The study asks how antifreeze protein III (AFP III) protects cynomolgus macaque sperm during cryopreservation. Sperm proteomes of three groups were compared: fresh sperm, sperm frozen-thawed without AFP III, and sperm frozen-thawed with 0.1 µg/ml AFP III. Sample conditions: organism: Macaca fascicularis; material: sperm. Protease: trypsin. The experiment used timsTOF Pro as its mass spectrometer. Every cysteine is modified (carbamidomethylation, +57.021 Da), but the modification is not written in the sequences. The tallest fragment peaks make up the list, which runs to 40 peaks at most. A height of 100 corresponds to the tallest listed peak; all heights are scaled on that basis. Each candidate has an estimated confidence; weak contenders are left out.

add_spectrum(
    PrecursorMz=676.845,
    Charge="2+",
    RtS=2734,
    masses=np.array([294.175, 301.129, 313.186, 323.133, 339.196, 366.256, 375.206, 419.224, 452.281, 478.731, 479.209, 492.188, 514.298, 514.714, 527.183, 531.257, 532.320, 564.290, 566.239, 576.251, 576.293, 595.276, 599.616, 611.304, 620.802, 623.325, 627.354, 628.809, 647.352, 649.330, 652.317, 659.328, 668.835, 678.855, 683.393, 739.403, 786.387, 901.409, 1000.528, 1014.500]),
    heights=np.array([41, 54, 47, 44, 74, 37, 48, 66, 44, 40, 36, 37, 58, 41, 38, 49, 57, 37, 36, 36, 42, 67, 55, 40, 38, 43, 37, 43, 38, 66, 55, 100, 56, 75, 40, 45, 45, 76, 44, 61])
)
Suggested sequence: PQLIDHHYTTK 0.99
Modified residues: none | Backbone bonds with an ion: 5 of 10 | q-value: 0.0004 | Measured neutral mass: 1351.675 Da | Order not fixed by the main ion series: P1-Q2, H7-K11
Assigned peaks: 901.41 is y7; 339.20 is b3; 595.28 is b10-NH3²⁺; 649.33 is y5; 1014.50 is y8; 786.39 is y6; 452.28 is b4; 564.29 is y9²⁺